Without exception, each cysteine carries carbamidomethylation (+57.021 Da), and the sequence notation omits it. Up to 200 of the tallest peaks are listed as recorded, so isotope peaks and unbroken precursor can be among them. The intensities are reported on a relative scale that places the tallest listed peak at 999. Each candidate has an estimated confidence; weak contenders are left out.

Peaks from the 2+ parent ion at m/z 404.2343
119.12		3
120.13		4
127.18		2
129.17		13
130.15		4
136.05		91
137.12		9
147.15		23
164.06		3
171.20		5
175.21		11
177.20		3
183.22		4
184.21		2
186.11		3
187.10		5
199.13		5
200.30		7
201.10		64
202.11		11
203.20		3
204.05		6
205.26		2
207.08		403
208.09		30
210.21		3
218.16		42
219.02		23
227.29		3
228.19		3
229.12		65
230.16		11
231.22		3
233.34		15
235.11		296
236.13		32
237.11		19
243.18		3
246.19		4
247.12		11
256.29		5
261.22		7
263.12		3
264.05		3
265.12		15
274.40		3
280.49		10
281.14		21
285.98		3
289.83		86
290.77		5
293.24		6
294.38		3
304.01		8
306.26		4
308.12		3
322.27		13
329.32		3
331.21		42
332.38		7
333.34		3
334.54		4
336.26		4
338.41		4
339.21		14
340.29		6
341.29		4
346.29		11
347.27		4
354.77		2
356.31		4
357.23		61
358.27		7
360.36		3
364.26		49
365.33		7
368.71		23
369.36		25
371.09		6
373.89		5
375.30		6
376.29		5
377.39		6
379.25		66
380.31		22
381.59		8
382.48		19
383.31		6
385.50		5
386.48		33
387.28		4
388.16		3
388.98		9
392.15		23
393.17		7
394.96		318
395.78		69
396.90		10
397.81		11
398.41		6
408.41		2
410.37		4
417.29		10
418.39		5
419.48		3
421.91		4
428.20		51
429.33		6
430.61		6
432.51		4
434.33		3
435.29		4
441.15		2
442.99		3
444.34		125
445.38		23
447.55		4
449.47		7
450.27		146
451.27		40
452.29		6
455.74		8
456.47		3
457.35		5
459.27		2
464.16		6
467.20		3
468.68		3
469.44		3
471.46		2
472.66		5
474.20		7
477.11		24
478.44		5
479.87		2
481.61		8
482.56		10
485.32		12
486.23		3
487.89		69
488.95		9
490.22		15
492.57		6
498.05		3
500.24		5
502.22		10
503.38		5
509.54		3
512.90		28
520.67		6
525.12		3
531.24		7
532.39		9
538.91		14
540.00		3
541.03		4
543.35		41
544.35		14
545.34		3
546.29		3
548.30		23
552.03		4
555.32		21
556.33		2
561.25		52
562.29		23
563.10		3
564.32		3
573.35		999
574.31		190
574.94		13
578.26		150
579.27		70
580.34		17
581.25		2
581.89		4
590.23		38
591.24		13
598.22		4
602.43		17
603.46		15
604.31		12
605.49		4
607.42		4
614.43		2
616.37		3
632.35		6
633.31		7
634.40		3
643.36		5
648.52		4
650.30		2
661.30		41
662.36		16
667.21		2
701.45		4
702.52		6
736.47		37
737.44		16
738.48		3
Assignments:
147.15 y1+ +K
218.16 y2+ +A
331.21 y3+ +L
444.34 y4+ +L
573.35 y5+ +E
736.47 y6+ +Y
368.71 y6++
235.11 b2+ +AY
364.26 b3+ +E
590.23 b5+ +LL
661.30 b6+ +A
201.10 y2-NH3+
555.32 y5-H2O+
207.08 a2+
394.96 parent-H2O++
136.05 immonium Y
365.33 b3+ isotope
445.38 y4+ isotope
556.33 y5-H2O+ isotope
574.31 y5+ isotope
591.24 b5+ isotope
662.36 b6+ isotope
737.44 y6+ isotope
Candidate peptides: {"AYELLAK": "99%"}
PTMs: none; Elemental formula: C38H62N8O11; Monoisotopic mass: 806.4538 Da; Error: +0.3 ppm; Explained intensity: 57%; Bond coverage: 6 of 6; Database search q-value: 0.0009

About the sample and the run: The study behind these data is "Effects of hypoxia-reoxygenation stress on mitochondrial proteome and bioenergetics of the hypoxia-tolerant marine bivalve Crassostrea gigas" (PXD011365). Sample: Magallana gigas. Conditions of this sample: material: gill mitochondria; extract: phosphoprotein-enriched mitochondrial proteins. The protease used was trypsin. Low-resolution MS/MS; allow 0.5 m/z on fragment masses.